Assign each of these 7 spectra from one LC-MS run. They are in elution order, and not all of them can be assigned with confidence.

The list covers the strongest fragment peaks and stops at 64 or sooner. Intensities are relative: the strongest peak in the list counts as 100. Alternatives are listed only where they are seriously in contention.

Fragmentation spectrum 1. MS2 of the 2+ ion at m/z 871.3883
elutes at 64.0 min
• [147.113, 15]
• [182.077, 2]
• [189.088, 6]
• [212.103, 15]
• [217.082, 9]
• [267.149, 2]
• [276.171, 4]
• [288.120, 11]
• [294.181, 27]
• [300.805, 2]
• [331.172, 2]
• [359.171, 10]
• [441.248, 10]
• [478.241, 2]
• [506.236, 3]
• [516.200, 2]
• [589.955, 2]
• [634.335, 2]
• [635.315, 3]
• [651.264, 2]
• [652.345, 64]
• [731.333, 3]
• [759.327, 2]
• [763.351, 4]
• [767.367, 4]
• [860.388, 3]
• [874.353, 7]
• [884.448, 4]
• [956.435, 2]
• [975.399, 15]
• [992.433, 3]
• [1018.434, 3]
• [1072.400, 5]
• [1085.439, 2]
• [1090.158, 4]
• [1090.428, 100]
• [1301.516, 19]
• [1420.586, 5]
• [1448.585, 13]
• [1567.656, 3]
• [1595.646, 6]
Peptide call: SEAATDREDDPNFFK (firm, 99%)
Modifications: none
Share of listed intensity explained: 89%
Bond coverage: 9 of 14
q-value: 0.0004
Source protein: Glutamate dehydrogenase 1, mitochondrial (Glud1, P10860)
Taxon: Rattus norvegicus
Peaks accounted for:
• [147.113, 15] y1
• [182.077, 2] ?
• [189.088, 6] a2
• [212.103, 15] int(PN)
• [217.082, 9] b2
• [267.149, 2] ?
• [276.171, 4] y2-H2O
• [288.120, 11] b3
• [294.181, 27] y2
• [300.805, 2] ?
• [331.172, 2] ?
• [359.171, 10] int(PNF)
• [441.248, 10] y3
• [478.241, 2] ?
• [506.236, 3] int(PNFF)
• [516.200, 2] int(DRED)
• [589.955, 2] ?
• [634.335, 2] ?
• [635.315, 3] y5-NH3
• [651.264, 2] b12++
• [652.345, 64] y5
• [731.333, 3] b7
• [759.327, 2] ?
• [763.351, 4] y13++
• [767.367, 4] y6
• [860.388, 3] b8
• [874.353, 7] ?
• [884.448, 4] ?
• [956.435, 2] ?
• [975.399, 15] b9
• [992.433, 3] ?
• [1018.434, 3] ?
• [1072.400, 5] b10-H2O
• [1085.439, 2] ?
• [1090.158, 4] ?
• [1090.428, 100] b10
• [1301.516, 19] b12
• [1420.586, 5] ?
• [1448.585, 13] b13
• [1567.656, 3] a14
• [1595.646, 6] b14

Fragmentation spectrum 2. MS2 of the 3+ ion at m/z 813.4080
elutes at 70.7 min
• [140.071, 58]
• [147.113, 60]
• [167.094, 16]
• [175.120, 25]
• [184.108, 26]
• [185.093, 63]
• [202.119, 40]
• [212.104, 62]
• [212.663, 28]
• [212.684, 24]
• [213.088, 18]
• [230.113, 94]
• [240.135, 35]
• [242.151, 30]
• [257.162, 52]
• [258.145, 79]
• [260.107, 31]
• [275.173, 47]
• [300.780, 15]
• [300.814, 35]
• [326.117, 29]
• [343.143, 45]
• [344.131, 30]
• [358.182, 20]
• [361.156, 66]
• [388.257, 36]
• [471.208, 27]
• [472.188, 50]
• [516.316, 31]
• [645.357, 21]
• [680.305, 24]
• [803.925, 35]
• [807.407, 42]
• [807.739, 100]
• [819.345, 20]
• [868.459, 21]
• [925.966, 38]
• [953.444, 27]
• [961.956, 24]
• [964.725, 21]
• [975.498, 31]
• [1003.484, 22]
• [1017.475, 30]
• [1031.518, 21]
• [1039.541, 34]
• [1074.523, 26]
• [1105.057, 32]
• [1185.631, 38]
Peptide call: QTMQVDEH(+57.02)ARPQTTLEQLQK (fair, 70%)
Peaks accounted for:
• [140.071, 58] ?
• [147.113, 60] y1
• [167.094, 16] ?
• [175.120, 25] ?
• [184.108, 26] ?
• [185.093, 63] ?
• [202.119, 40] a2
• [212.104, 62] b2-H2O
• [212.663, 28] ?
• [212.684, 24] ?
• [213.088, 18] b2-NH3
• [230.113, 94] b2
• [240.135, 35] ?
• [242.151, 30] int(QL)
• [257.162, 52] y2-H2O
• [258.145, 79] y2-NH3
• [260.107, 31] int(MQ)
• [275.173, 47] y2
• [300.780, 15] ?
• [300.814, 35] ?
• [326.117, 29] ?
• [343.143, 45] b3-H2O
• [344.131, 30] b3-NH3
• [358.182, 20] ?
• [361.156, 66] b3
• [388.257, 36] y3
• [471.208, 27] b4-H2O
• [472.188, 50] b4-NH3
• [516.316, 31] y4
• [645.357, 21] y5
• [680.305, 24] ?
• [803.925, 35] y13++
• [807.407, 42] p-H2O+++
• [807.739, 100] p-NH3+++
• [819.345, 20] ?
• [868.459, 21] y14++
• [925.966, 38] y15++
• [953.444, 27] b16-NH3++
• [961.956, 24] b16++
• [964.725, 21] ?
• [975.498, 31] y16++
• [1003.484, 22] ?
• [1017.475, 30] b17-NH3++
• [1031.518, 21] ?
• [1039.541, 34] y17++
• [1074.523, 26] ?
• [1105.057, 32] y18++
• [1185.631, 38] y10

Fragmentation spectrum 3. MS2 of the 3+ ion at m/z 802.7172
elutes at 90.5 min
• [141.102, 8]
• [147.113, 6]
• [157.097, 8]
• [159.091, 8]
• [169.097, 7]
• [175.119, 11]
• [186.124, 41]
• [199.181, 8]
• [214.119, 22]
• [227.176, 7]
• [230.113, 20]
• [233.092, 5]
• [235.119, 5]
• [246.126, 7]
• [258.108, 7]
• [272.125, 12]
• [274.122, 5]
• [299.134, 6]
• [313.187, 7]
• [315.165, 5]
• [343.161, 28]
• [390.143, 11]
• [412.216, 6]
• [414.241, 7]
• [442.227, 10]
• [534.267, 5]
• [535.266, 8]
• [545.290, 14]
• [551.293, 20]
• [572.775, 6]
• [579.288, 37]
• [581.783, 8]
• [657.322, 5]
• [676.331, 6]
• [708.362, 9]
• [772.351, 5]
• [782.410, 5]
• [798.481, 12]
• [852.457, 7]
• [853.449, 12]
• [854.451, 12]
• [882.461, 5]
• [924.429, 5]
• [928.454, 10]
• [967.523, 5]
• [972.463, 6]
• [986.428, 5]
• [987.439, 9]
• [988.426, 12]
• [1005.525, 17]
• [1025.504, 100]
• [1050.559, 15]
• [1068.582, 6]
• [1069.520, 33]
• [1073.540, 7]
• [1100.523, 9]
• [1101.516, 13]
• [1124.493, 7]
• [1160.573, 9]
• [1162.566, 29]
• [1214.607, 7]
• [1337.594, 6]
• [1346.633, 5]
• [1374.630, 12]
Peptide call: NVVSGK(+57.02)TSAC(+57.02)FEPSLDYM(+15.99)VTK (speculative, 30%); NVVSGKTSAC(+57.02)FE(+57.02)PSLDYM(+15.99)VTK (speculative, 5%)
Peaks accounted for for the leading candidate:
• [141.102, 8] ?
• [147.113, 6] y1
• [157.097, 8] ?
• [159.091, 8] ?
• [169.097, 7] ?
• [175.119, 11] ?
• [186.124, 41] a2
• [199.181, 8] ?
• [214.119, 22] b2
• [227.176, 7] ?
• [230.113, 20] ?
• [233.092, 5] ?
• [235.119, 5] ?
• [246.126, 7] ?
• [258.108, 7] ?
• [272.125, 12] ?
• [274.122, 5] ?
• [299.134, 6] ?
• [313.187, 7] b3
• [315.165, 5] ?
• [343.161, 28] ?
• [390.143, 11] ?
• [412.216, 6] ?
• [414.241, 7] ?
• [442.227, 10] b9-H2O++
• [534.267, 5] ?
• [535.266, 8] y9++
• [545.290, 14] ?
• [551.293, 20] ?
• [572.775, 6] ?
• [579.288, 37] ?
• [581.783, 8] ?
• [657.322, 5] y5
• [676.331, 6] ?
• [708.362, 9] ?
• [772.351, 5] y6
• [782.410, 5] ?
• [798.481, 12] ?
• [852.457, 7] ?
• [853.449, 12] ?
• [854.451, 12] ?
• [882.461, 5] ?
• [924.429, 5] ?
• [928.454, 10] ?
• [967.523, 5] ?
• [972.463, 6] y8
• [986.428, 5] ?
• [987.439, 9] ?
• [988.426, 12] ?
• [1005.525, 17] y9-CH4SO
• [1025.504, 100] ?
• [1050.559, 15] ?
• [1068.582, 6] ?
• [1069.520, 33] y9
• [1073.540, 7] ?
• [1100.523, 9] ?
• [1101.516, 13] ?
• [1124.493, 7] ?
• [1160.573, 9] ?
• [1162.566, 29] ?
• [1214.607, 7] ?
• [1337.594, 6] b12
• [1346.633, 5] ?
• [1374.630, 12] ?

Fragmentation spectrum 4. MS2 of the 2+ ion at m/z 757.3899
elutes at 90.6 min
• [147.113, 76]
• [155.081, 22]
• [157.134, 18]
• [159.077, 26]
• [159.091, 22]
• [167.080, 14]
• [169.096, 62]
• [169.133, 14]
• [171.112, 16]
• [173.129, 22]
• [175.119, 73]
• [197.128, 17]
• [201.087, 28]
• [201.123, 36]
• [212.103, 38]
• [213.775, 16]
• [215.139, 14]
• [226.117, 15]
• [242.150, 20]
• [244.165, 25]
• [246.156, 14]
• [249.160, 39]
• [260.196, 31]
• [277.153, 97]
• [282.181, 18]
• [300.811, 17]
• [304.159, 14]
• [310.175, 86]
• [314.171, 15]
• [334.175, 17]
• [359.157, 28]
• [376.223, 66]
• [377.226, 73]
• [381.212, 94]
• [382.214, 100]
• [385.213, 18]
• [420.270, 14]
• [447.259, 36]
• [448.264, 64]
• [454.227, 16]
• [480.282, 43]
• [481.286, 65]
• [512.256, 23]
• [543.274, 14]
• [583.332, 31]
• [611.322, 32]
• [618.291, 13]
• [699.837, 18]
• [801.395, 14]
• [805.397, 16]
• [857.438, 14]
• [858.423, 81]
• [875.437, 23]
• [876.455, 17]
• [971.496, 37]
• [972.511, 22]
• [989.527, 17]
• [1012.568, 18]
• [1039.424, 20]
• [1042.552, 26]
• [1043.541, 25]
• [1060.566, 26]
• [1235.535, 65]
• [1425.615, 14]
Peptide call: ASAELALGEN(-17.03)SEVLK (fair, 70%)
Peaks accounted for:
• [147.113, 76] y1
• [155.081, 22] ?
• [157.134, 18] ?
• [159.077, 26] b2
• [159.091, 22] ?
• [167.080, 14] ?
• [169.096, 62] ?
• [169.133, 14] ?
• [171.112, 16] ?
• [173.129, 22] ?
• [175.119, 73] ?
• [197.128, 17] ?
• [201.087, 28] ?
• [201.123, 36] ?
• [212.103, 38] b3-H2O
• [213.775, 16] ?
• [215.139, 14] ?
• [226.117, 15] ?
• [242.150, 20] ?
• [244.165, 25] ?
• [246.156, 14] ?
• [249.160, 39] ?
• [260.196, 31] y2
• [277.153, 97] ?
• [282.181, 18] ?
• [300.811, 17] ?
• [304.159, 14] ?
• [310.175, 86] ?
• [314.171, 15] ?
• [334.175, 17] ?
• [359.157, 28] b4
• [376.223, 66] ?
• [377.226, 73] ?
• [381.212, 94] ?
• [382.214, 100] ?
• [385.213, 18] ?
• [420.270, 14] ?
• [447.259, 36] ?
• [448.264, 64] ?
• [454.227, 16] b5-H2O
• [480.282, 43] ?
• [481.286, 65] ?
• [512.256, 23] ?
• [543.274, 14] b6
• [583.332, 31] ?
• [611.322, 32] ?
• [618.291, 13] ?
• [699.837, 18] ?
• [801.395, 14] y7
• [805.397, 16] ?
• [857.438, 14] ?
• [858.423, 81] y8
• [875.437, 23] ?
• [876.455, 17] ?
• [971.496, 37] y9
• [972.511, 22] ?
• [989.527, 17] ?
• [1012.568, 18] ?
• [1039.424, 20] ?
• [1042.552, 26] y10
• [1043.541, 25] ?
• [1060.566, 26] ?
• [1235.535, 65] ?
• [1425.615, 14] ?

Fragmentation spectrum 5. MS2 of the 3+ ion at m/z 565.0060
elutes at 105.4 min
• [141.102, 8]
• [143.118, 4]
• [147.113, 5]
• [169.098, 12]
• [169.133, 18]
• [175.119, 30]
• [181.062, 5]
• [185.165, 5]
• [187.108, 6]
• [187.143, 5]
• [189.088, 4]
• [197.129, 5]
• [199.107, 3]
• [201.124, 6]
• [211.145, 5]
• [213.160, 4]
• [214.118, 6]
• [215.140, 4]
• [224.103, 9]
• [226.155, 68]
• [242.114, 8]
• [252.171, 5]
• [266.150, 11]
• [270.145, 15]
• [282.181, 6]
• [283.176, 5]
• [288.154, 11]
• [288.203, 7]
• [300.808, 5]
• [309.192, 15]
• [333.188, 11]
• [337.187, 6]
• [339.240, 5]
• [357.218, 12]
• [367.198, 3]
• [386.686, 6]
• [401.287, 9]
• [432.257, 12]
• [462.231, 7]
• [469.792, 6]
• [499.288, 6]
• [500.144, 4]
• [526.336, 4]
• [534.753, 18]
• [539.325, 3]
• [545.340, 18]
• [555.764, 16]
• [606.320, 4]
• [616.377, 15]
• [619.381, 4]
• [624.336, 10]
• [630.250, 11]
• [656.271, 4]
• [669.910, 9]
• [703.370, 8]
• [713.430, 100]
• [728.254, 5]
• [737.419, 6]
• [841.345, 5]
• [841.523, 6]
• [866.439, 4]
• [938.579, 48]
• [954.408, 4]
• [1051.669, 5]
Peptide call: GT(-18.01)TITSVLPKPALVASR (tentative, 55%); GTT(-18.01)ITSVLPKPALVASR (speculative, 35%)
Source protein: Carbamoyl-phosphate synthase [ammonia], mitochondrial (Cps1, P07756)
Taxon: Rattus norvegicus
Peaks accounted for for the leading candidate:
• [141.102, 8] int(PA-CO)
• [143.118, 4] ?
• [147.113, 5] ?
• [169.098, 12] int(PA)
• [169.133, 18] ?
• [175.119, 30] y1
• [181.062, 5] ?
• [185.165, 5] int(VL-CO)
• [187.108, 6] int(SV)
• [187.143, 5] int(TI-CO)
• [189.088, 4] int(TS)
• [197.129, 5] int(TI-H2O)
• [199.107, 3] ?
• [201.124, 6] ?
• [211.145, 5] int(LP)
• [213.160, 4] int(VL)
• [214.118, 6] a3
• [215.140, 4] int(TI)
• [224.103, 9] b3-H2O
• [226.155, 68] int(PK)
• [242.114, 8] b3
• [252.171, 5] ?
• [266.150, 11] ?
• [270.145, 15] int(TSV-H2O)
• [282.181, 6] int(PAL)
• [283.176, 5] ?
• [288.154, 11] int(TSV)
• [288.203, 7] ?
• [300.808, 5] ?
• [309.192, 15] ?
• [333.188, 11] y3
• [337.187, 6] b4-H2O
• [339.240, 5] int(LPK)
• [357.218, 12] y7++
• [367.198, 3] ?
• [386.686, 6] ?
• [401.287, 9] ?
• [432.257, 12] y4
• [462.231, 7] ?
• [469.792, 6] y9++
• [499.288, 6] ?
• [500.144, 4] ?
• [526.336, 4] y10++
• [534.753, 18] ?
• [539.325, 3] b11++
• [545.340, 18] y5
• [555.764, 16] ?
• [606.320, 4] ?
• [616.377, 15] y6
• [619.381, 4] y12++
• [624.336, 10] b7-H2O
• [630.250, 11] ?
• [656.271, 4] ?
• [669.910, 9] y13++
• [703.370, 8] ?
• [713.430, 100] y7
• [728.254, 5] ?
• [737.419, 6] b8-H2O
• [841.345, 5] ?
• [841.523, 6] y8
• [866.439, 4] ?
• [938.579, 48] y9
• [954.408, 4] ?
• [1051.669, 5] y10

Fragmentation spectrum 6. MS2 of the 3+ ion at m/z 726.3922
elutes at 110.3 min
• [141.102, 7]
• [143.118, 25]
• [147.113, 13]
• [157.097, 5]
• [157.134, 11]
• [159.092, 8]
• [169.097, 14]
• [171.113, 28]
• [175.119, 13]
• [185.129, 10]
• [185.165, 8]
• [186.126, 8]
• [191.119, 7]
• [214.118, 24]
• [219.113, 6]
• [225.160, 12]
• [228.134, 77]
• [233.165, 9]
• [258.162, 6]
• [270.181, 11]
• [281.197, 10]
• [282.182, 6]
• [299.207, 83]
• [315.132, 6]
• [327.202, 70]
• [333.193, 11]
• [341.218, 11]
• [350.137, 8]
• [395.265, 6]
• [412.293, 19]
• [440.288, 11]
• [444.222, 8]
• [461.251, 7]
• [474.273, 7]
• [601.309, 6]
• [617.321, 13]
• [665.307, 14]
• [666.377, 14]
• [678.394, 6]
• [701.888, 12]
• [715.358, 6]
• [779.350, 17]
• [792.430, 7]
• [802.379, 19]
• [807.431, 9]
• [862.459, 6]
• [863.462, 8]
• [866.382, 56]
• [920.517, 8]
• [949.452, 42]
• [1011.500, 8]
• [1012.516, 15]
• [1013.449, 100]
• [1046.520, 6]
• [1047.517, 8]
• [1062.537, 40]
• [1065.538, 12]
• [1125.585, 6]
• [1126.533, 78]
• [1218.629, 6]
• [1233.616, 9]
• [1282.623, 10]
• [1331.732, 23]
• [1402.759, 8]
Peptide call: LAQGEYIAPEK(+57.02)IENIYLR (speculative, 35%)
Peaks accounted for:
• [141.102, 7] ?
• [143.118, 25] ?
• [147.113, 13] ?
• [157.097, 5] ?
• [157.134, 11] a2
• [159.092, 8] ?
• [169.097, 14] ?
• [171.113, 28] ?
• [175.119, 13] y1
• [185.129, 10] b2
• [185.165, 8] ?
• [186.126, 8] ?
• [191.119, 7] ?
• [214.118, 24] ?
• [219.113, 6] ?
• [225.160, 12] ?
• [228.134, 77] ?
• [233.165, 9] ?
• [258.162, 6] ?
• [270.181, 11] ?
• [281.197, 10] ?
• [282.182, 6] ?
• [299.207, 83] ?
• [315.132, 6] ?
• [327.202, 70] ?
• [333.193, 11] ?
• [341.218, 11] ?
• [350.137, 8] ?
• [395.265, 6] ?
• [412.293, 19] ?
• [440.288, 11] ?
• [444.222, 8] ?
• [461.251, 7] ?
• [474.273, 7] ?
• [601.309, 6] ?
• [617.321, 13] ?
• [665.307, 14] ?
• [666.377, 14] y10++
• [678.394, 6] y5
• [701.888, 12] y11++
• [715.358, 6] ?
• [779.350, 17] ?
• [792.430, 7] ?
• [802.379, 19] ?
• [807.431, 9] y6
• [862.459, 6] ?
• [863.462, 8] ?
• [866.382, 56] ?
• [920.517, 8] y7
• [949.452, 42] ?
• [1011.500, 8] ?
• [1012.516, 15] ?
• [1013.449, 100] ?
• [1046.520, 6] ?
• [1047.517, 8] ?
• [1062.537, 40] ?
• [1065.538, 12] ?
• [1125.585, 6] ?
• [1126.533, 78] ?
• [1218.629, 6] ?
• [1233.616, 9] ?
• [1282.623, 10] ?
• [1331.732, 23] y10
• [1402.759, 8] y11

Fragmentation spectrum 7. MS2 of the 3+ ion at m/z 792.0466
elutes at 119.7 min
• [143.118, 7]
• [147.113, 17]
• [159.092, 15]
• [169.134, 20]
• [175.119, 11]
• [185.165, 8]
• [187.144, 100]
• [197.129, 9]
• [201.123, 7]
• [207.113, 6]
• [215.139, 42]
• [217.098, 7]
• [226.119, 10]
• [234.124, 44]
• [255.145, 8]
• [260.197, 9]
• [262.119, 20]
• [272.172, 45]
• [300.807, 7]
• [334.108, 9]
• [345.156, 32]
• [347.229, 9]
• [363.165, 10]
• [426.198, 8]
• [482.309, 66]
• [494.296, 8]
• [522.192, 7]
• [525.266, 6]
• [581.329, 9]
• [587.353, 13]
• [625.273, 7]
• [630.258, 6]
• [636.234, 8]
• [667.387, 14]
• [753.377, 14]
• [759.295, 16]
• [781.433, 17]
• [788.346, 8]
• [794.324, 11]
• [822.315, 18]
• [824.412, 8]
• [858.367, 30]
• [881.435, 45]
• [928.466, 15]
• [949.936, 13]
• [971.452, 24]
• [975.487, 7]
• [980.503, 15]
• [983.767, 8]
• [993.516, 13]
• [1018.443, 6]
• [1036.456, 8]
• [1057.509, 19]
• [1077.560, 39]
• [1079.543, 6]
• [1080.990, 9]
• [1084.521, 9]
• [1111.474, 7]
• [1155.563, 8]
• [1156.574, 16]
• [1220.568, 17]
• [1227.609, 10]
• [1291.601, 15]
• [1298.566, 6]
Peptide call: NFTIPDH(+57.02)DNWPVGAGDSSFIK (fair, 65%)
Peaks accounted for:
• [143.118, 7] ?
• [147.113, 17] y1
• [159.092, 15] immonium W
• [169.134, 20] ?
• [175.119, 11] ?
• [185.165, 8] ?
• [187.144, 100] ?
• [197.129, 9] ?
• [201.123, 7] ?
• [207.113, 6] ?
• [215.139, 42] ?
• [217.098, 7] ?
• [226.119, 10] ?
• [234.124, 44] a2
• [255.145, 8] ?
• [260.197, 9] y2
• [262.119, 20] b2
• [272.172, 45] ?
• [300.807, 7] ?
• [334.108, 9] ?
• [345.156, 32] b3-H2O
• [347.229, 9] ?
• [363.165, 10] b3
• [426.198, 8] ?
• [482.309, 66] ?
• [494.296, 8] y4
• [522.192, 7] int(PDH(+57.02)D)
• [525.266, 6] ?
• [581.329, 9] y5
• [587.353, 13] ?
• [625.273, 7] ?
• [630.258, 6] ?
• [636.234, 8] int(PDH(+57.02)DN)
• [667.387, 14] ?
• [753.377, 14] y7
• [759.295, 16] ?
• [781.433, 17] ?
• [788.346, 8] ?
• [794.324, 11] ?
• [822.315, 18] int(PDH(+57.02)DNW)
• [824.412, 8] y8
• [858.367, 30] ?
• [881.435, 45] y9
• [928.466, 15] ?
• [949.936, 13] y17++
• [971.452, 24] ?
• [975.487, 7] ?
• [980.503, 15] y10
• [983.767, 8] ?
• [993.516, 13] ?
• [1018.443, 6] ?
• [1036.456, 8] ?
• [1057.509, 19] ?
• [1077.560, 39] y11
• [1079.543, 6] ?
• [1080.990, 9] ?
• [1084.521, 9] ?
• [1111.474, 7] b9
• [1155.563, 8] ?
• [1156.574, 16] ?
• [1220.568, 17] ?
• [1227.609, 10] ?
• [1291.601, 15] ?
• [1298.566, 6] ?

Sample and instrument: The sample analysed here came from Rattus norvegicus. Sample conditions: strain: Sprague-Dawley; material: liver; treatment: none (standard diet alone); dose: 0 mg/kg body weight; medium: standard diet; time: 12 weeks. Protease used: trypsin. The instrument in this experiment was Q Exactive; ions were fragmented by HCD.